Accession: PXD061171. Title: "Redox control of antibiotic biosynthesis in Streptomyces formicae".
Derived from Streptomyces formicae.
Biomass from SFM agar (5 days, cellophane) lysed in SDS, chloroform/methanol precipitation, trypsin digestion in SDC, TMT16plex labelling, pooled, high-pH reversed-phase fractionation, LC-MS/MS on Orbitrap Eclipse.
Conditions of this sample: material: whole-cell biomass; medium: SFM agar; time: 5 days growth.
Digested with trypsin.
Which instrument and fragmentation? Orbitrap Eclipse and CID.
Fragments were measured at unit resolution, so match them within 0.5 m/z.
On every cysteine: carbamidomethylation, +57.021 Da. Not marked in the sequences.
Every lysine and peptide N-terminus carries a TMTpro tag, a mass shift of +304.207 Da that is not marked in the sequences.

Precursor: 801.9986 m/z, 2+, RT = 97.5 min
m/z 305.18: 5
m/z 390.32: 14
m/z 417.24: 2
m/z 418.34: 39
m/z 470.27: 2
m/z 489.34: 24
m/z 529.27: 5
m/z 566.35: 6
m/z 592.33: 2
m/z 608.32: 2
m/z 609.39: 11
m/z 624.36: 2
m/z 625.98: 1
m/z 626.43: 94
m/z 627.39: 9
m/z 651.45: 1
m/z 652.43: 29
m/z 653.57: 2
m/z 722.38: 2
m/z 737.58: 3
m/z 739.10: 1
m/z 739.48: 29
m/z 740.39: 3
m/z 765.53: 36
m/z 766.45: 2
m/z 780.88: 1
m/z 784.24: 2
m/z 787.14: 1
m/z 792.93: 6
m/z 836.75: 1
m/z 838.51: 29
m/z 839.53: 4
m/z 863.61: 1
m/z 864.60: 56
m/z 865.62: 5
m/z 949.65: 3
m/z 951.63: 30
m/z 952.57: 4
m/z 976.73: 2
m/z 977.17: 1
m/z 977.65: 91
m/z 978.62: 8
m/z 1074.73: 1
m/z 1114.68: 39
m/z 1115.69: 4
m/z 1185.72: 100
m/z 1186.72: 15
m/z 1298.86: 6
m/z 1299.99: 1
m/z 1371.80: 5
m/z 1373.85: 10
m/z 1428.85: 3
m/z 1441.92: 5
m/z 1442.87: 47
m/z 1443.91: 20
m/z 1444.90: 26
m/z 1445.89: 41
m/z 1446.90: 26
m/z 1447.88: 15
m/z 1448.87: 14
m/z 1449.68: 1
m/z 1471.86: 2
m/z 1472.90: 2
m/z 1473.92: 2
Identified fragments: 529.27 [y5], 626.43 [y6], 739.48 [y7], 838.51 [y8], 951.63 [y9], 1114.68 [y10], 1185.72 [y11], 418.34 [b1], 489.34 [b2], 652.43 [b3], 765.53 [b4], 864.60 [b5], 977.65 [b6], 1074.73 [b7], 1371.80 [b10], 1428.85 [b11], 609.39 [y6-NH3], 722.38 [y7-NH3], 390.32 [a1], 737.58 [a4], 949.65 [a6], 792.93 [prec-H2O++], 627.39 [y6 isotope], 653.57 [b3 isotope], 740.39 [y7 isotope], 766.45 [b4 isotope], 839.53 [y8 isotope], 865.62 [b5 isotope], 952.57 [y9 isotope], 978.62 [b6 isotope], 1115.69 [y10 isotope], 1186.72 [y11 isotope]
Suggested sequence: IAYLVLPPSLGR, 99%
Mods: only the fixed ones
Molecular formula: C70[13C]7H128N16[15N]2O18
Theoretical neutral mass: 1601.9830 Da
Backbone bonds with an ion: 9 of 11
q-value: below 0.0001